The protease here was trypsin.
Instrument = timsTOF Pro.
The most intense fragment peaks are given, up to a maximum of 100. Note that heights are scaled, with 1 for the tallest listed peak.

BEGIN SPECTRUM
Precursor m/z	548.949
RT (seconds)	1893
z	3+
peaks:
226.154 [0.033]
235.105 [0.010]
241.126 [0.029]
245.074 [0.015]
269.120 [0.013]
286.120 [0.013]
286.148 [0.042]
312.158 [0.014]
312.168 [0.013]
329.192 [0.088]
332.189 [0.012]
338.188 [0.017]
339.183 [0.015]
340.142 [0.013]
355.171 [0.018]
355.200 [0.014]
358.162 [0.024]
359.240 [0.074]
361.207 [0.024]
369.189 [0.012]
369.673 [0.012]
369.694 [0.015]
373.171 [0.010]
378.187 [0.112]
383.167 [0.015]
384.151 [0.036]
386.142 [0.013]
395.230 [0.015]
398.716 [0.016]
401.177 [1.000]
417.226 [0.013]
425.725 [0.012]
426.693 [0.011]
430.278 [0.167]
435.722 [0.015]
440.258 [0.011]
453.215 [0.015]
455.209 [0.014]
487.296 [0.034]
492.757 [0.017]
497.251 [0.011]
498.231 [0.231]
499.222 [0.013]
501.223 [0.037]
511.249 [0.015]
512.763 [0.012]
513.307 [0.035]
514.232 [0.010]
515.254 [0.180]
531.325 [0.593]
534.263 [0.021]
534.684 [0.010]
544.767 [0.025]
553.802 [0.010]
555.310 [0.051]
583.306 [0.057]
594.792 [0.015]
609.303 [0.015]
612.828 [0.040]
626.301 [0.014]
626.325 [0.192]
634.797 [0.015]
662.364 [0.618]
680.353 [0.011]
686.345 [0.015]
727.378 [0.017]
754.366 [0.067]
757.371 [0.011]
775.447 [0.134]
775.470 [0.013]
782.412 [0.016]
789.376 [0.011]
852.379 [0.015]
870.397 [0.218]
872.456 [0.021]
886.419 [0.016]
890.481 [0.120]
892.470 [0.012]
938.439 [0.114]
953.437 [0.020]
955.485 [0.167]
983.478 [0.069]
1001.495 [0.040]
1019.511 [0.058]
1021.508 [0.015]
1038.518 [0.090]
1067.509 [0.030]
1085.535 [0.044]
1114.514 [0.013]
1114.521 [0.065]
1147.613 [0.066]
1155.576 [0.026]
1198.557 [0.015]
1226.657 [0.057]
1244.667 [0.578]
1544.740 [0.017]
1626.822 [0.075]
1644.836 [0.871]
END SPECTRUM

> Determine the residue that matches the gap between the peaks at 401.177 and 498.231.
Delta = 97.054; match: proline (P) (residue mass 97.053).

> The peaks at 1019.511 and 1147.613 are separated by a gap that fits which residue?
The gap amounts to 128.102; the matching residue is lysine (K) at residue mass 128.095.

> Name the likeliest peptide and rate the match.
  REDPKEDLMTAIAR (0.99)

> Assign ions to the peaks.
226.154 is PK internal; 245.074 is ED internal; 286.148 is b2; 355.200 is PKE internal; 358.162 is EDL internal; 359.240 is y3; 369.673 is b6-NH3++; 373.171 is KED internal; 378.187 is b6++; 383.167 is b3-H2O; 384.151 is b3-NH3; 401.177 is b3; 426.693 is b7-H2O++; 430.278 is y4; 498.231 is b4; 531.325 is y5; 583.306 is PKEDL internal; 609.303 is b5-NH3; 626.325 is b5; 634.797 is b11-H2O++; 662.364 is y6; 680.353 is y12++; 775.447 is y7; 852.379 is b7-H2O; 870.397 is b7; 872.456 is y8-H2O; 890.481 is y8; 955.485 is a8; 983.478 is b8; 1019.511 is y9; 1114.521 is b9; 1147.613 is y10; 1226.657 is y11-H2O; 1244.667 is y11; 1644.836 is p